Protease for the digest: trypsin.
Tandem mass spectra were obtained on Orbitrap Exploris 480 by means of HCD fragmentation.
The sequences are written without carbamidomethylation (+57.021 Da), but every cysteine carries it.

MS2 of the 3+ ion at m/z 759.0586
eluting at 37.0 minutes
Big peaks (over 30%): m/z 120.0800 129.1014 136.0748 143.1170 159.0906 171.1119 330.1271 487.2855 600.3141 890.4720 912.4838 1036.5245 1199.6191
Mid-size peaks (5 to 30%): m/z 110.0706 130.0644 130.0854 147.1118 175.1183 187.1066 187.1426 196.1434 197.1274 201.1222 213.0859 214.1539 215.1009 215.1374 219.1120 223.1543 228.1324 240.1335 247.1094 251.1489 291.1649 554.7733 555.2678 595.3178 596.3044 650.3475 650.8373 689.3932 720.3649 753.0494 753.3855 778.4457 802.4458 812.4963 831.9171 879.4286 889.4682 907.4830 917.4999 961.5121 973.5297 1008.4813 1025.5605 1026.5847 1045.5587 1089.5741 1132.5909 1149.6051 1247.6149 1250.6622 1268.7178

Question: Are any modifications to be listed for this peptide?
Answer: The answer is no.

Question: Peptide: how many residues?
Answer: Length: 19 residues.

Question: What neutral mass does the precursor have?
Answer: Computed: 2274.154 Da. Method: (m/z − 1.00728) × 3.

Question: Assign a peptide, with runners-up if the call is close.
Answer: QLKQDPWETIEEKYPVGSK
Match probability: 99%

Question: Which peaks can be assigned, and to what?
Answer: 147.11 y1, 291.16 y3, 487.29 y5, 650.35 y6, 778.45 y7, 907.48 y8, 1036.52 y9, 1149.61 y10, 1250.66 y11, 831.92 y14++, 129.10 y1-H2O, 130.09 y1-NH3, 187.11 y4-NH3++, 889.47 y8-H2O, 1132.59 y10-NH3, 595.32 b5-H2O, 596.30 b5-NH3, 879.43 b7-NH3, 1008.48 b8-NH3, 554.77 b9-H2O++, 555.27 b9-NH3++, 214.15 a2, 753.05 precursor-H2O+++, 753.39 precursor-NH3+++, 187.14 int. TI-CO, 197.13 int. PV, 213.09 int. DP, 215.14 int. TI, 136.07 Y immonium, 159.09 W immonium
Probable co-eluting peptide: VDDVQAAIDTTIEK, 2+, precursor 759.39. Ions: 215.10 b2, 330.13 b3, 890.47 y8, 961.51 y9, 1089.57 y10